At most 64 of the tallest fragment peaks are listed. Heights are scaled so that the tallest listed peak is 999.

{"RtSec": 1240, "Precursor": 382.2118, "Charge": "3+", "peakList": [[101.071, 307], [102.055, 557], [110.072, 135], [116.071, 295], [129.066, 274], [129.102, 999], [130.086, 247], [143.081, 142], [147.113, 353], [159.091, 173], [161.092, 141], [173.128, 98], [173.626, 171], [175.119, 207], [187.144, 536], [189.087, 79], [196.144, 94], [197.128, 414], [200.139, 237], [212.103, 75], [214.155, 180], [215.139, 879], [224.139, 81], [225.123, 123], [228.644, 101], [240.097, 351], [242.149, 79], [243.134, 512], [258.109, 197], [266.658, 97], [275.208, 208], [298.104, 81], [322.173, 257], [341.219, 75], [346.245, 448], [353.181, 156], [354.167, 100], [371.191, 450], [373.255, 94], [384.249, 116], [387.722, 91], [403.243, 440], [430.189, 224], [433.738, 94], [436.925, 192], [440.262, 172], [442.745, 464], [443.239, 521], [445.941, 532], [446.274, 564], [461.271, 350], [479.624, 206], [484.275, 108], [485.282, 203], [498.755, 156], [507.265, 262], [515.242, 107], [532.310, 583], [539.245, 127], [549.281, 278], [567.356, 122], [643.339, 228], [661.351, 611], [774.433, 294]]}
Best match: LEQIEADAKK
Posterior probability: 0.99
Molecular formula: C49H85N13O18; Calculated monoisotopic mass: 1143.6136 Da; Precursor error: +0.0 ppm; Cleavages seen: 8 of 9; Protein's organism: Toxoplasma gondii; Observed mass: 1143.614 Da; Residues the ladder does not order: L1-E2
What each peak is:
129.10	y_1-H2O
215.14	a_2
661.35	y_6
532.31	y_5
102.06	imm E
443.24	y_8-NH3++
243.13	b_2
442.75	y_8-H2O++
371.19	b_3
346.25	y_3
147.11	y_1
240.10	int EQ-H2O
461.27	y_4
101.07	imm Q
774.43	y_7
507.27	y_9-H2O++
322.17	y_6-H2O++
130.09	y_1-NH3
200.14	int AK
643.34	y_6-H2O
275.21	y_2
258.11	int EQ
214.16	int QI-CO
173.63	y_3++
353.18	b_3-H2O
225.12	b_2-H2O
484.28	b_4
354.17	b_3-NH3
266.66	y_5++
387.72	y_7++
242.15	int QI

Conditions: The sample comes from Toxoplasma gondii RH. The sample: strain: RH Δku80 TATi; material: tachyzoites; treatment: biotin; dose: 150 µM; time: 24 h; medium: ED1 medium in human foreskin fibroblasts; extract: streptavidin pulldown. Digested with trypsin. Note that the instrument was Q Exactive.